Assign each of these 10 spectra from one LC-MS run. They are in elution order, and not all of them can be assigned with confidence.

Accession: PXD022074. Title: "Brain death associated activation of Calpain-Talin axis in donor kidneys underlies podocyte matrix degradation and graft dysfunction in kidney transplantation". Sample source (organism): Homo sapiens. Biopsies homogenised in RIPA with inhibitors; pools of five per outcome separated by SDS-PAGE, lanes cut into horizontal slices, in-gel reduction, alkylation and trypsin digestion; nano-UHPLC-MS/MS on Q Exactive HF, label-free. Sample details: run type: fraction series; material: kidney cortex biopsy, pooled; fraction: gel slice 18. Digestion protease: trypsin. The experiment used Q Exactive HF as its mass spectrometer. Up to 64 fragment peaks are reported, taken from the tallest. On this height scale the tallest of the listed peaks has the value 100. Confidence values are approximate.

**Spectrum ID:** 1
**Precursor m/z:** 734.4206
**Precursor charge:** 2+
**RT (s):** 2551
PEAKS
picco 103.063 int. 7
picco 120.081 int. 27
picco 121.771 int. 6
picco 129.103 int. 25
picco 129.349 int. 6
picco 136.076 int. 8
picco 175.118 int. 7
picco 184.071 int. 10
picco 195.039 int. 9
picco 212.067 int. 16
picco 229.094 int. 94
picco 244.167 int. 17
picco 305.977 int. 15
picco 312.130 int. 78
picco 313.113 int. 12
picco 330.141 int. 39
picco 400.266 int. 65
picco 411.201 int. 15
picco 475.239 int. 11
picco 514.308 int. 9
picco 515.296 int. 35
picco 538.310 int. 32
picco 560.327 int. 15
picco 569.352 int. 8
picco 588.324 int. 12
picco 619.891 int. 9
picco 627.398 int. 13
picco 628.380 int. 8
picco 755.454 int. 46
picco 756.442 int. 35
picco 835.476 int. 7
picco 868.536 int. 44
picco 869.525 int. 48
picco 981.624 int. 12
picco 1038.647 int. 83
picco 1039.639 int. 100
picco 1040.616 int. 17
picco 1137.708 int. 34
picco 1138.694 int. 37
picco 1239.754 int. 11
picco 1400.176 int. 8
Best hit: NNTVGLIQLNRPK with an M+1 precursor (favoured) or NNTVGLIQLN(+0.98)RPK (outside chance)
Ions assigned, taking the likeliest candidate: 244.167: y2; 400.266: y3; 514.308: y4; 627.398: y5; 755.454: y6; 868.536: y7; 981.624: y8; 1038.647: y9; 1137.708: y10; 569.352: y10^2; 619.891: y11^2; 229.094: b2; 330.141: b3; 129.103: y1-H2O; 212.067: b2-NH3; 312.130: b3-H2O; 313.113: b3-NH3; 411.201: b4-H2O

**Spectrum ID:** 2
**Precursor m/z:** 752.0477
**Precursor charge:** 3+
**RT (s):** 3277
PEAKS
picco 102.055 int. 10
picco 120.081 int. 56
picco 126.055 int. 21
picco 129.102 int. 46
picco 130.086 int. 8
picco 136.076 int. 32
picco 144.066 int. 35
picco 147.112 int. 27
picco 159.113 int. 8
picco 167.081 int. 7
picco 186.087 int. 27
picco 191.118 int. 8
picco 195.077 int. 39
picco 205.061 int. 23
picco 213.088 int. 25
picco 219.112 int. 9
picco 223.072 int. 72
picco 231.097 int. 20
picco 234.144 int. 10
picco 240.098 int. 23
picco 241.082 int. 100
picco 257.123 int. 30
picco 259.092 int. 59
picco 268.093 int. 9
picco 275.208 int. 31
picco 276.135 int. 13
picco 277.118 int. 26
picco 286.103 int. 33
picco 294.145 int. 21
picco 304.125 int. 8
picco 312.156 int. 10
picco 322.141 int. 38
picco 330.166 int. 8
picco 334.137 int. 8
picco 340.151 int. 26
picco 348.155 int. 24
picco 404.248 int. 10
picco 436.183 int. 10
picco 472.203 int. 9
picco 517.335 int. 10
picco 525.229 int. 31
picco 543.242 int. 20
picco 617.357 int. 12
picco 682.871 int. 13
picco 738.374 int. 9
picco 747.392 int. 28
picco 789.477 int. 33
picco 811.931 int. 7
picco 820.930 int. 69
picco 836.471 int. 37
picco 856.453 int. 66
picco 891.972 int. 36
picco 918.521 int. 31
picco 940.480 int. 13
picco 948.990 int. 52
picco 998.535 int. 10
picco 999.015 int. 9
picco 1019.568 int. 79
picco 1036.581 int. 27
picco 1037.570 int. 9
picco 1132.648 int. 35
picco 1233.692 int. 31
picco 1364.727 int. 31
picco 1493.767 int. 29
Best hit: (+42.01)-ESVNAAFEMTLTEGSKLEKK (favoured)
Ions assigned: 147.112: y1; 275.208: y2; 404.248: y3; 517.335: y4; 789.477: y7; 918.521: y8; 1019.568: y9; 1132.648: y10; 1233.692: y11; 617.357: y11^2; 1364.727: y12; 682.871: y12^2; 1493.767: y13; 747.392: y13^2; 820.930: y14^2; 856.453: y15^2; 891.972: y16^2; 948.990: y17^2; 998.535: y18^2; 259.092: b2; 472.203: b4; 543.242: b5; 129.102: y1-H2O; 130.086: y1-NH3; 811.931: y14-H2O^2; 940.480: y17-NH3^2; 241.082: b2-H2O; 340.151: b3-H2O; 525.229: b5-H2O; 144.066: a1; 231.097: a2; 330.166: a3; 186.087: internal-NA; 191.118: internal-AF-CO; 219.112: internal-AF; 257.123: internal-NAA; 277.118: internal-FE; 348.155: internal-AFE; 102.055: Imm-E; 120.081: Imm-F

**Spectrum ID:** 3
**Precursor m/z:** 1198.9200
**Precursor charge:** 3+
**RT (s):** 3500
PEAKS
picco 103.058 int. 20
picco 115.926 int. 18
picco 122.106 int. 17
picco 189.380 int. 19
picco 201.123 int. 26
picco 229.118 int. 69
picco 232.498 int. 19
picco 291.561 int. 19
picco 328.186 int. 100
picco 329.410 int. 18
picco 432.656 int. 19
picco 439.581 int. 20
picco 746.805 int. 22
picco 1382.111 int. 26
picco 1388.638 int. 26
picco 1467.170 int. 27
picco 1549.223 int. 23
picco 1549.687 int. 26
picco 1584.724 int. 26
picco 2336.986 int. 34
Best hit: DLVVAYGTTEN(+0.98)SPVTFAHFPEDTVEQKAESVGR (outside chance) or DLVVAYGTTENSPVTFAHFPEDTVEQ(+0.98)KAESVGR (outside chance)
Ions assigned, taking the likeliest candidate: 1549.223: y28^2; 1584.724: y29^2; 229.118: b2; 328.186: b3; 201.123: a2

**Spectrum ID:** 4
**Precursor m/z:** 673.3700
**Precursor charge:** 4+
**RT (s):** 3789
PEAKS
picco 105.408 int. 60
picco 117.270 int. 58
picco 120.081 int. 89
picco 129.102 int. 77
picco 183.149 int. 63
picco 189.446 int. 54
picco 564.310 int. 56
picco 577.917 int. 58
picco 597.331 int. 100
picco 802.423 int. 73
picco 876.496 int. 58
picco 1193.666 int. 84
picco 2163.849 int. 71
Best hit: NAEGKRPVELVPPESPLAQLFLER with an M+1 precursor (uncertain)
Ions assigned: 564.310: y4; 876.496: y7; 1193.666: b11; 597.331: b11^2; 802.423: b15^2; 120.081: Imm-F

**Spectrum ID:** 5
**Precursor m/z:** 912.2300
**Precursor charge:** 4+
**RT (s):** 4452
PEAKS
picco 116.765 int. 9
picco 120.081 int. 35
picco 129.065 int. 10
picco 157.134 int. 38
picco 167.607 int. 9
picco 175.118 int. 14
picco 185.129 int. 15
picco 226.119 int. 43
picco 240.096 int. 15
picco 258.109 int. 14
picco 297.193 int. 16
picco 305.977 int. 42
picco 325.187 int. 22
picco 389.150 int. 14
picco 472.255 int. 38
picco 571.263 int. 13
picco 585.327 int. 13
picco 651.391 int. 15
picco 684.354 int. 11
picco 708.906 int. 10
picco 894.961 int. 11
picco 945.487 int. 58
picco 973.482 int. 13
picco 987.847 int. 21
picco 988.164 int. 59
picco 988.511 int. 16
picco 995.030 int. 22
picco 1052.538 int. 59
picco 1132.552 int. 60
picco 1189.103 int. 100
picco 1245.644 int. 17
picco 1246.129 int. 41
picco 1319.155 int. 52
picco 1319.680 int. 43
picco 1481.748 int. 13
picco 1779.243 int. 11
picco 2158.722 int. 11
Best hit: ALEQELPGAVFILC(+57.02)DVTQEDDVKTLVSETIRR with an M+1 precursor (probable)
Matched intensity: 66%
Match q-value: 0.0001
Ions assigned: 175.118: y1; 651.391: y11^2; 708.906: y12^2; 894.961: y15^2; 945.487: y16^2; 995.030: y17^2; 1052.538: y18^2; 1132.552: y19^2; 1189.103: y20^2; 1245.644: y21^2; 1319.155: y22^2; 987.847: y26^3; 185.129: b2; 571.263: b5; 684.354: b6; 157.134: a2; 129.065: internal-GA; 226.119: internal-PGA; 325.187: internal-PGAV; 472.255: internal-PGAVF; 120.081: Imm-F

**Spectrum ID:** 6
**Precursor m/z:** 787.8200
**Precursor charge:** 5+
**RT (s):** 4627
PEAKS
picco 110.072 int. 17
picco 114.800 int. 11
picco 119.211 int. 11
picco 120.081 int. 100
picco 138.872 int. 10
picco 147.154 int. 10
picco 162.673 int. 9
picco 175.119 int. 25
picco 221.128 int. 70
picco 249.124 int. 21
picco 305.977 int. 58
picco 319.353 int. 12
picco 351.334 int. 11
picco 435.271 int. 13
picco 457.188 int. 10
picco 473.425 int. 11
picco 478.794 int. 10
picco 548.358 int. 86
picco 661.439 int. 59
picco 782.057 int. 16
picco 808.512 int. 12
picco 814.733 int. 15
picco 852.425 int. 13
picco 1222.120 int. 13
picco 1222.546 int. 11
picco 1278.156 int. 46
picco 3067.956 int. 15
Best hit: TFVDQYGQRDDGKIGIVELAHVLPTEENFLLLFR with an M+2 precursor (uncertain)
Ions assigned: 175.119: y1; 435.271: y3; 548.358: y4; 661.439: y5; 808.512: y6; 249.124: b2; 1278.156: b23^2; 221.128: a2; 110.072: Imm-H; 120.081: Imm-F

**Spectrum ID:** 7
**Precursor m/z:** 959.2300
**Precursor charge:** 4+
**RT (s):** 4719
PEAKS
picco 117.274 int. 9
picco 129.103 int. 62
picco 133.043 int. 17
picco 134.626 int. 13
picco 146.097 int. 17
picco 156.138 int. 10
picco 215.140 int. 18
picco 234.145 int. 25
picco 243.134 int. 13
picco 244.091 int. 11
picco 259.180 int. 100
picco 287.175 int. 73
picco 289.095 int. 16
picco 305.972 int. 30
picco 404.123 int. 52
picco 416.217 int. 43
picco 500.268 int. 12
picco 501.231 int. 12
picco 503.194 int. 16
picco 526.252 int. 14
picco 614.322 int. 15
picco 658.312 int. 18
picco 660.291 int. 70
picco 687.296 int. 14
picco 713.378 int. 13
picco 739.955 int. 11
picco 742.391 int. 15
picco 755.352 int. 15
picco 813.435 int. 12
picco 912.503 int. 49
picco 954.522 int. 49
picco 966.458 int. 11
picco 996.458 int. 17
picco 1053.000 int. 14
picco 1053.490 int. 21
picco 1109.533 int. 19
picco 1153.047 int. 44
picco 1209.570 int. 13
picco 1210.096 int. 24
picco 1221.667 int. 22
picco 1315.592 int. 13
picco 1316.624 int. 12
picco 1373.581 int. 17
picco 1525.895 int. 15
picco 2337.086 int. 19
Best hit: IEKELEAVC(+57.02)QDVLSLLDNYLIKNC(+57.02)SETQYESK with an M+2 precursor (probable)
Matched intensity: 41%
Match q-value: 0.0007
Ions assigned: 234.145: y2; 526.252: y4; 755.352: y6; 1373.581: y11; 687.296: y11^2; 996.458: y16^2; 1053.000: y17^2; 1109.533: y18^2; 1153.047: y19^2; 1316.624: y22^2; 243.134: b2; 500.268: b4; 742.391: b6; 813.435: b7; 912.503: b8; 658.312: b11^2; 129.103: y1-H2O; 215.140: a2; 404.123: internal-C(+57.02)QD; 133.043: Imm-C(cam)

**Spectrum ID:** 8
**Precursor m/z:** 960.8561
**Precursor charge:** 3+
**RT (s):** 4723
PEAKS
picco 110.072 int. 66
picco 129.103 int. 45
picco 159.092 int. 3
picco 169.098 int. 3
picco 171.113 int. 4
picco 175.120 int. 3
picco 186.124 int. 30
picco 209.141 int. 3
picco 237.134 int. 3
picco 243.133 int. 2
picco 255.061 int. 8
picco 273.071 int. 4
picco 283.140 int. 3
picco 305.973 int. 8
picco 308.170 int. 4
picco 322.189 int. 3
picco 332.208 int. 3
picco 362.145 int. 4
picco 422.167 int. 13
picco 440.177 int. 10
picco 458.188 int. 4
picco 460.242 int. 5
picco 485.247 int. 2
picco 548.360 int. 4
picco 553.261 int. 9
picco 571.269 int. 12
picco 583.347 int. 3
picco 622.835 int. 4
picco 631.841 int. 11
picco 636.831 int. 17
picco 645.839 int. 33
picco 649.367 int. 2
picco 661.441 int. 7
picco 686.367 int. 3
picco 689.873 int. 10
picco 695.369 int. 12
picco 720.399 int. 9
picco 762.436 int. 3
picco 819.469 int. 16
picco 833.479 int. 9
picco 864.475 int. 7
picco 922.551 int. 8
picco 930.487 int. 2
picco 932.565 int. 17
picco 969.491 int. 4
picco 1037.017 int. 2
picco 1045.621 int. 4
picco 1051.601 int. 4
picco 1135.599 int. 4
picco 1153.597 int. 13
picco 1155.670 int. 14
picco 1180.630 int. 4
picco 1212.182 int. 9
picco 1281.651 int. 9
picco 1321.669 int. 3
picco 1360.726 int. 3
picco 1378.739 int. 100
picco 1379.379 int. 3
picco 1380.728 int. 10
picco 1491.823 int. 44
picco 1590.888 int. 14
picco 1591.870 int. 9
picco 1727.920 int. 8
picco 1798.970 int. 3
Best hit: (+42.01)-DDGKIGIVELAHVLPTEENFLLLFR (uncertain)
Ions assigned: 175.120: y1; 322.189: y2; 548.360: y4; 661.441: y5; 922.551: y7; 1051.601: y8; 1180.630: y9; 1378.739: y11; 689.873: y11^2; 1491.823: y12; 1590.888: y13; 1727.920: y14; 864.475: y14^2; 1798.970: y15; 1212.182: y21^2; 273.071: b2; 458.188: b4; 571.269: b5; 969.491: b9; 485.247: b9^2; 1153.597: b11; 645.839: b12^2; 695.369: b13^2; 1037.017: b19^2; 1360.726: y11-H2O; 255.061: b2-H2O; 440.177: b4-H2O; 553.261: b5-H2O; 1135.599: b11-H2O; 636.831: b12-H2O^2; 686.367: b13-H2O^2; 171.113: internal-IG; 186.124: internal-GK; 209.141: internal-HV-CO; 237.134: internal-HV; 243.133: internal-EL; 308.170: internal-AHV; 110.072: Imm-H

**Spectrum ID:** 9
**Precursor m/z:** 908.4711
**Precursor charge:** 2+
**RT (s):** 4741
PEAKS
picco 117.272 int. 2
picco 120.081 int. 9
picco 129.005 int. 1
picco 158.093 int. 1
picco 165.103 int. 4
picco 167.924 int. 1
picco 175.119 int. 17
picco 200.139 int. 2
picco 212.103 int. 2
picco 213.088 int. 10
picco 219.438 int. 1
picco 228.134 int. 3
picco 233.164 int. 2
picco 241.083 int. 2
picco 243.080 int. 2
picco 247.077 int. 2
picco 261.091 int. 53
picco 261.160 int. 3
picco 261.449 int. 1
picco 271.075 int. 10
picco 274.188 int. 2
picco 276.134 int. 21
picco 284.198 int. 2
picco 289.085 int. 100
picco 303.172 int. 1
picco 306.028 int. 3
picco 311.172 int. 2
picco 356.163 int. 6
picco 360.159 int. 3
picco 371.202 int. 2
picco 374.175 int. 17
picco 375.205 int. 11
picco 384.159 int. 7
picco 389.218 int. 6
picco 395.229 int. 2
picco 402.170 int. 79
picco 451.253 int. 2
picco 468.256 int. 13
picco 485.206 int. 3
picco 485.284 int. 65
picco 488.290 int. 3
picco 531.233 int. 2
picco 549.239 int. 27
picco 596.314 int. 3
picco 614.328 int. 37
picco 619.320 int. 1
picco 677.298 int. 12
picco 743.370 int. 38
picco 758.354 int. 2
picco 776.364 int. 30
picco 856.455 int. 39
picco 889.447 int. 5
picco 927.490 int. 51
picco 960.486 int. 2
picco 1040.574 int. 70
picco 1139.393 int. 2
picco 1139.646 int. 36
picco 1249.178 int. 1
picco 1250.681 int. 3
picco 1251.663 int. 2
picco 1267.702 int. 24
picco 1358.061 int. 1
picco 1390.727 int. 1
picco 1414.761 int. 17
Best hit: (+42.01)-DMLFQVLALEEPNVR (favoured)
Ions assigned: 175.119: y1; 274.188: y2; 485.284: y4; 614.328: y5; 743.370: y6; 856.455: y7; 927.490: y8; 1040.574: y9; 1139.646: y10; 1267.702: y11; 1414.761: y12; 289.085: b2; 402.170: b3; 549.239: b4; 677.298: b5; 776.364: b6; 889.447: b7; 960.486: b8; 158.093: y1-NH3; 371.202: y3-NH3; 468.256: y4-NH3; 596.314: y5-H2O; 1250.681: y11-NH3; 271.075: b2-H2O; 384.159: b3-H2O; 531.233: b4-H2O; 758.354: b6-H2O; 261.091: a2; 374.175: a3; 200.139: internal-QV-CO; 212.103: internal-PN; 228.134: internal-QV; 233.164: internal-LF-CO; 261.160: internal-LF; 276.134: internal-FQ; 284.198: internal-VLA; 311.172: internal-PNV; 375.205: internal-FQV; 389.218: internal-LFQ; 488.290: internal-LFQV; 120.081: Imm-F

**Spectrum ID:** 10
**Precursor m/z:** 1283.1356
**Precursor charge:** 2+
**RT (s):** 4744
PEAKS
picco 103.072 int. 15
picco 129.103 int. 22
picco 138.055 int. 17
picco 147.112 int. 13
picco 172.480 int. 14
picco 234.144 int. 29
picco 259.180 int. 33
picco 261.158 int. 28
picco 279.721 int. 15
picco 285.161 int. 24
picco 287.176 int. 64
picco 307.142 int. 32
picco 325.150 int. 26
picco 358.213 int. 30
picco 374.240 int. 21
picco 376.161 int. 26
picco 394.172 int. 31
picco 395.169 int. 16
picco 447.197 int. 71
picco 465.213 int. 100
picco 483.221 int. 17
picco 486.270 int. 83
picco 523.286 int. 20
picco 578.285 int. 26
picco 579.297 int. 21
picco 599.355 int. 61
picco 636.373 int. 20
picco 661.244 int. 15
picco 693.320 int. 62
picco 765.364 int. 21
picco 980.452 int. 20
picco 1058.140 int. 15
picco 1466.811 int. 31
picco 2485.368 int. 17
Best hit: (+26.02)-LFAQLAGDDMEVSATELM(+15.99)NILNK (outside chance) or (+26.02)-LFAQLAGDDM(+15.99)EVSATELMNILNK (outside chance)
Ions assigned, taking the likeliest candidate: 147.112: y1; 261.158: y2; 374.240: y3; 287.176: b2; 358.213: b3; 486.270: b4; 599.355: b5; 129.103: y1-H2O; 259.180: a2